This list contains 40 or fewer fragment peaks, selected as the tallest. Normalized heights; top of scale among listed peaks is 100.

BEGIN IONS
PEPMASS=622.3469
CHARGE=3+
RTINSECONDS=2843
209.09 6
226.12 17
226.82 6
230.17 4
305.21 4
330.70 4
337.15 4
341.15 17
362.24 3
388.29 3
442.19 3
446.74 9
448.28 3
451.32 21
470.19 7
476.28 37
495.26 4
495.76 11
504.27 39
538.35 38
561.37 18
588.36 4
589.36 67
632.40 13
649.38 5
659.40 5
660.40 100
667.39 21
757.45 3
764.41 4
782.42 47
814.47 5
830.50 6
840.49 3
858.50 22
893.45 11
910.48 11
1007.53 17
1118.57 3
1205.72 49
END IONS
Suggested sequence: [+304.2071]-GNLAPTPQDESK[+304.2071] (confidence 0.99)
PTMs: a TMTpro tag on the N-terminus and a TMTpro tag on K12; Elemental formula: C68[13C]14H135N17[15N]4O27; Calculated monoisotopic mass: 1864.0187 Da; Precursor mass error: +0.1 ppm; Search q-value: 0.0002; Source protein: Methionyl-tRNA formyltransferase (fmt, Q6MJL7); Organism: Bdellovibrio bacteriovorus; Observed mass: 1864.019 Da; Order not shown by the fragments: none
Peaks accounted for: 451.32: y1, 538.35: y2, 667.39: y3, 782.42: y4, 910.48: y5, 1007.53: y6, 504.27: y6²⁺, 362.24: b1, 476.28: b2, 589.36: b3, 660.40: b4, 757.45: b5, 858.50: b6, 649.38: y3-H2O, 764.41: y4-H2O, 893.45: y5-NH3, 446.74: y5-H2O²⁺, 495.26: y6-H2O²⁺, 495.76: y6-NH3²⁺, 840.49: b6-H2O, 448.28: a2, 561.37: a3, 632.40: a4, 830.50: a6, 226.12: int(PQ), 341.15: int(PQD), 442.19: int(TPQD), 470.19: int(PQDE), 305.21: intact tag

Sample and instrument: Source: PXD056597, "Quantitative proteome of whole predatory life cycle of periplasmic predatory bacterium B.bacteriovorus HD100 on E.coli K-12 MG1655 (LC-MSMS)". The sample was prepared from Bdellovibrio bacteriovorus HD100. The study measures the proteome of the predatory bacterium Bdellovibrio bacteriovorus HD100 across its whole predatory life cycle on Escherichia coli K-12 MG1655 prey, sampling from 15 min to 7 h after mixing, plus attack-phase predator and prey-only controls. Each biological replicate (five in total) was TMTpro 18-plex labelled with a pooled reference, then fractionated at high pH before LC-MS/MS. Recorded for this sample: strain: HD100 and K-12 MG1655; material: cell pellet; genotype: wild type; medium: Ca/HEPES buffer. Cleavage enzyme: trypsin. Source instrument: Orbitrap Fusion Lumos.